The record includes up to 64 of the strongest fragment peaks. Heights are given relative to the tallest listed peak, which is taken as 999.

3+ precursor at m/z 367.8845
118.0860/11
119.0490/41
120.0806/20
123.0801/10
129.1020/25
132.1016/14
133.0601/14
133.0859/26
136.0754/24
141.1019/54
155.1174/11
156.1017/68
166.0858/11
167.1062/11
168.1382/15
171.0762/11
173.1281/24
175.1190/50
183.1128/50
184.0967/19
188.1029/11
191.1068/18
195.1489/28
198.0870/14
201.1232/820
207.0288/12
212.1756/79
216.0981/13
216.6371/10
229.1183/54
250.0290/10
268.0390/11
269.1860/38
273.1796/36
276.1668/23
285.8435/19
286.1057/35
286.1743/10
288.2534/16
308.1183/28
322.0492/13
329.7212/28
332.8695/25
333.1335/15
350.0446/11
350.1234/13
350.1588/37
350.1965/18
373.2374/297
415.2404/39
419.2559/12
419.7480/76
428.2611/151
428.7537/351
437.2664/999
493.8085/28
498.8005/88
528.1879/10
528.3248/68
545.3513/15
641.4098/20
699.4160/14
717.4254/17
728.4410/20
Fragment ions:
y1 +R	175.1190
y2 +T	276.1668
y3²⁺ +R	216.6371
y4 +L	545.3513
y4²⁺	273.1796
y5²⁺ +I	329.7212
y6²⁺ +S	373.2374
y7²⁺ +Q	437.2664
y8²⁺ +I	493.8085
b2 +DI	229.1183
y3-NH3	415.2404
y4-NH3	528.3248
y5-NH3	641.4098
y6-NH3	728.4410
y7-H2O²⁺	428.2611
y7-NH3²⁺	428.7537
a2	201.1232
internal-QS-CO	188.1029
internal-QS-H2O	198.0870
internal-QS	216.0981
Ranking:
1. DIQSILRTR | confident
Mods: none
Theoretical neutral mass: 1100.6302 Da
Mass error: +1.3 ppm
Share of listed intensity explained: 73%
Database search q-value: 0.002
From protein: Ladinin-1 (LAD1, O00515)
Position in protein: 84-92
Measured neutral mass: 1100.632 Da

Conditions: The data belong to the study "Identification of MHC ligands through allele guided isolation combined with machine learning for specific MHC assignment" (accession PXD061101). Species: Homo sapiens. Experimental condition: strain: LP-1; material: cell line MHC class I immunopeptides; extract: 20% acetonitrile C18 elution. These are peptides measured without any protease digest. Fragmentation by HCD; spectra measured on Q Exactive.